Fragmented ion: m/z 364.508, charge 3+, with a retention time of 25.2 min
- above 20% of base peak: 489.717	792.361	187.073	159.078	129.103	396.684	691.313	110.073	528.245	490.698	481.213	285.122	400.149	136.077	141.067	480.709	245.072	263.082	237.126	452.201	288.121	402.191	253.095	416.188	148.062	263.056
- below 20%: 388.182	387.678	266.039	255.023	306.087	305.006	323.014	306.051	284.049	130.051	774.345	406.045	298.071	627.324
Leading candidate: LGETYKDHE
P(correct): 99%
Also possible: none
Mods: none
Monoisotopic mass: 1090.4931 Da
Bond coverage: 7 of 8
Protein match: Protein disulfide-isomerase (P4HB, P07237)
Residues: 410-418
Observed mass: 1090.502 Da
Order not fixed by the main ion series: G2-E3
Fragment assignments: 489.717 y8++, 792.361 y6, 187.073 internal GE, 159.078 internal GE-CO, 396.684 y6++, 691.313 y5, 110.073 immonium H, 528.245 y4, 285.122 y2, 400.149 y3, 136.077 immonium Y, 480.709 y8-H2O++, 452.201 y7-H2O++, 288.121 internal GET, 253.095 internal DH, 148.062 y1, 388.182 y6-H2O++ 13C, 387.678 y6-H2O++, 130.051 y1-H2O, 774.345 y6-H2O

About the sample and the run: Source species: Homo sapiens. Acquired with HCD fragmentation.